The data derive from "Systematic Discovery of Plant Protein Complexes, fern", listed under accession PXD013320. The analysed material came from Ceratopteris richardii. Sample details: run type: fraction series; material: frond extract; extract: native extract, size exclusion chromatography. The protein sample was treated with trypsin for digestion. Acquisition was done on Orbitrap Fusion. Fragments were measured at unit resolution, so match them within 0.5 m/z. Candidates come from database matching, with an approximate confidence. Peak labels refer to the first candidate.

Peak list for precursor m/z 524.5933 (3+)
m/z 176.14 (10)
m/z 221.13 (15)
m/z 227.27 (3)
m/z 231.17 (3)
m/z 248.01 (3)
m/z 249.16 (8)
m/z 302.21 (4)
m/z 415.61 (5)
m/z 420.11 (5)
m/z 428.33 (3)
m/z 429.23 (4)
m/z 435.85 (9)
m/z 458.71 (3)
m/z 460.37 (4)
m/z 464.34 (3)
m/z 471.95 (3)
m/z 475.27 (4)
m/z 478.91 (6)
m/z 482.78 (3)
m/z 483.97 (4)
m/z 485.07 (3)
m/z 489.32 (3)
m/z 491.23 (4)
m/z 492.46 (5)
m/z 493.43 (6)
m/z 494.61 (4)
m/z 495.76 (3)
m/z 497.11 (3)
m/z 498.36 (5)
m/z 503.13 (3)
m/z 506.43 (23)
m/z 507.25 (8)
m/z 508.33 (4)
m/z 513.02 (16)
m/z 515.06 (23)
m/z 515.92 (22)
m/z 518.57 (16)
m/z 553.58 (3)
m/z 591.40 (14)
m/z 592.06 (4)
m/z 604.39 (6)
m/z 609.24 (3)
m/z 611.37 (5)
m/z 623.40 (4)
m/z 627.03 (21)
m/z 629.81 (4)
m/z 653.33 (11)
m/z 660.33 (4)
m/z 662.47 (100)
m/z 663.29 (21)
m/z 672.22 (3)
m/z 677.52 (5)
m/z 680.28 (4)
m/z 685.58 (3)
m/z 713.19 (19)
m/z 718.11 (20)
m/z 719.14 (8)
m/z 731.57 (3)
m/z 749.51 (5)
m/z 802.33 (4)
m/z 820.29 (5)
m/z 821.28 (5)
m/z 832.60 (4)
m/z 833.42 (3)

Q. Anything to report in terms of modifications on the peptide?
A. Yes, the peptide carries oxidation on M10.

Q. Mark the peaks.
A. 591.40: y(10)++; 627.03: y(11)++; 662.47: y(12)++; 713.19: y(13)++; 653.33: y(12)-H2O++; 221.13: a(2); 518.57: parent-H2O+++

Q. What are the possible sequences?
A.
1. FTAATLEHGM[Oxidation]QPPR: firm